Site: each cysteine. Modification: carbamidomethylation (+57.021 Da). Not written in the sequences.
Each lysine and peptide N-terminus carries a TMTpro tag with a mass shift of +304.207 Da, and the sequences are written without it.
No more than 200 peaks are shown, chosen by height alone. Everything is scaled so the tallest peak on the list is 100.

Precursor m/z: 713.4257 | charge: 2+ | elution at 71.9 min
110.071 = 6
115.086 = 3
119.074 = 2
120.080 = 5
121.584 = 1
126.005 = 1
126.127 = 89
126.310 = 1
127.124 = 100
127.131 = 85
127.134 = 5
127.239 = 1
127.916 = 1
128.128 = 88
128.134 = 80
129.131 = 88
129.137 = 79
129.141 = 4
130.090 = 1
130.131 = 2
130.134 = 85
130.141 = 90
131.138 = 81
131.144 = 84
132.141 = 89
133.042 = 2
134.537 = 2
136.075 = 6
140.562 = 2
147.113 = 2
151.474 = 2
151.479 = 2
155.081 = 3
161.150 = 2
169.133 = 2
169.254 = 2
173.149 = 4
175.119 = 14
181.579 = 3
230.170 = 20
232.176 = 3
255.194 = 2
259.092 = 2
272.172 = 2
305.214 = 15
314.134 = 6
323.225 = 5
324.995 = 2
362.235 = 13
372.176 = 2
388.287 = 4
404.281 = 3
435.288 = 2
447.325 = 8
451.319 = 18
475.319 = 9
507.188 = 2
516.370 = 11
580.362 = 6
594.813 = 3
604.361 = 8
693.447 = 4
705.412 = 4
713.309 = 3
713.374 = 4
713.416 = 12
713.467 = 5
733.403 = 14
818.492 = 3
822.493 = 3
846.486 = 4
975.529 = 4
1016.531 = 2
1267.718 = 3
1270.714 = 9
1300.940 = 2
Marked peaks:
y1: 451.319
y2: 580.362
y3: 693.447
y4: 822.493
b1: 362.235
b2: 475.319
b3: 604.361
b4: 733.403
b5: 846.486
b6: 975.529
a2: 447.325
a4: 705.412
a5: 818.492
internal-IEE: 372.176
intact tag: 305.214
tag reporter: 126.127
tag reporter: 127.124
tag reporter: 127.131
tag reporter: 127.134
tag reporter: 128.128
tag reporter: 128.134
tag reporter: 129.131
tag reporter: 129.137
tag reporter: 129.141
tag reporter: 130.131
tag reporter: 130.134
tag reporter: 130.141
tag reporter: 131.138
tag reporter: 131.144
tag reporter: 132.141
Ranked matches: {"GIEELEK": "85%", "GLEEIEK": "5%", "GLEELEK": "5%"}
These differ only by I and L, which have the same mass.
Modifications: only the fixed ones; Monoisotopic mass: 1424.8372 Da; Explained intensity: 87%; Cleavages seen: 6 of 6; Precursor neutral mass: 1424.837 Da; Residues whose order the peaks leave open: none

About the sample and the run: Source organism: Mus musculus. Digest: trypsin. Spectra were acquired on Orbitrap Fusion Lumos.